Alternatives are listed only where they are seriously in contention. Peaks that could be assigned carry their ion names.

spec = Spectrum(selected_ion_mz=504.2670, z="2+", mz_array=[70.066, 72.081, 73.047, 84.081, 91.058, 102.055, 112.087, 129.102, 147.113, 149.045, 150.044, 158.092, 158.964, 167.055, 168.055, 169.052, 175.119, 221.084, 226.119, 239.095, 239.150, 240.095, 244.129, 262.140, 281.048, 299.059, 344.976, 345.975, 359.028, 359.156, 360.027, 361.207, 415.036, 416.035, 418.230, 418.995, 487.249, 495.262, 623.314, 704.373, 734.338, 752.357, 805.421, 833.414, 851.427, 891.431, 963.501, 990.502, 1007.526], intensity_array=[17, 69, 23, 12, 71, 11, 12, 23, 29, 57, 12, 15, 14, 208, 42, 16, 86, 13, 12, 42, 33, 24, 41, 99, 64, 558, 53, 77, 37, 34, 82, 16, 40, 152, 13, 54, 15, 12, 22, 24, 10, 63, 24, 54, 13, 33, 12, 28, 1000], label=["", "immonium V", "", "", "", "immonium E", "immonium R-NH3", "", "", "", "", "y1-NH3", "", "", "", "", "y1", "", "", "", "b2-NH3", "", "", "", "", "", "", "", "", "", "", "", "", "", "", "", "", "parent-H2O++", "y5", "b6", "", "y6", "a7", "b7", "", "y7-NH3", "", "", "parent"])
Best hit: VREFTAER
Match probability: 0.90
Modifications: none
Chemical formula: C43H70N14O14
Matched intensity: 42%
From protein: Stomatin-like protein (NVIE_014050, A0A060HG84)
Taxon: Nitrososphaera viennensis
Neutral mass: 1006.519 Da
Residues the ladder does not order: V1-R2, F4-A6

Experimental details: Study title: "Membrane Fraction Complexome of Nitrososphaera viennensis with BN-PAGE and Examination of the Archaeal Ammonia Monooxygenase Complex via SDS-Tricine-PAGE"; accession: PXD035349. Source organism: Nitrososphaera viennensis EN76. Sample details: strain: EN76; material: membrane fraction; medium: freshwater medium with ammonium chloride and pyruvate; setting: continuous bioreactor culture; extract: n-dodecyl-beta-D-maltoside solubilised membrane proteins, gel bands. The peptides result from digestion with trypsin. Spectra were acquired on Q Exactive HF. Note that fragments of known charge are reported as if singly charged.